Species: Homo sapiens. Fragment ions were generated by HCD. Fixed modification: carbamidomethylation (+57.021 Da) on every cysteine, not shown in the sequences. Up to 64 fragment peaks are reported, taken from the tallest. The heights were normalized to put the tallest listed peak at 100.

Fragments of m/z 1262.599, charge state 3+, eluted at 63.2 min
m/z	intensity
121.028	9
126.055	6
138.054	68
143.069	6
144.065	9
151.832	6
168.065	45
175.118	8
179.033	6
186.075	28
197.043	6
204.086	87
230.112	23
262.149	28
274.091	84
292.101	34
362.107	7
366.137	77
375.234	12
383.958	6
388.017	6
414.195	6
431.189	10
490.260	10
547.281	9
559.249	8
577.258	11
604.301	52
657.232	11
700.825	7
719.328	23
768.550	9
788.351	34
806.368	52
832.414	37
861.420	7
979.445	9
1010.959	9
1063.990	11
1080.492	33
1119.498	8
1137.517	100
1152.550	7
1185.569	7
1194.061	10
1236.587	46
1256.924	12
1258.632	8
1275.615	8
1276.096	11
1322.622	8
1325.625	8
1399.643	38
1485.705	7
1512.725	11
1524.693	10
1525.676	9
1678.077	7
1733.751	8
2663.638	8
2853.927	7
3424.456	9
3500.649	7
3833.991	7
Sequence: QTPSYTQPYQGSSVTLSTEAFLYVGTM[+15.9949]LDGGDLSR
Match confidence: 98%
Molecular formula: C165H253N41O59S
Calculated mass: 3784.7778 Da
Share of listed intensity explained: 46%
Cleavages seen: 19 of 34
Protein: Uromodulin (UMOD, P07911)
Location: 464-498
Species: Homo sapiens
Precursor neutral mass: 3784.775 Da
Peak identities:
175.118: y1
230.112: b2
262.149: y2
375.234: y3
414.195: b4
490.260: y4
547.281: y5
559.249: b5-H2O
577.258: b5
604.301: y6
719.328: y7
788.351: b7-H2O
806.368: b7
832.414: y8
979.445: y9
1080.492: y10
1119.498: y11-H2O
1137.517: y11
1236.587: y12
1256.924: parent-NH3+++
1399.643: y13
1512.725: y14
1524.693: b14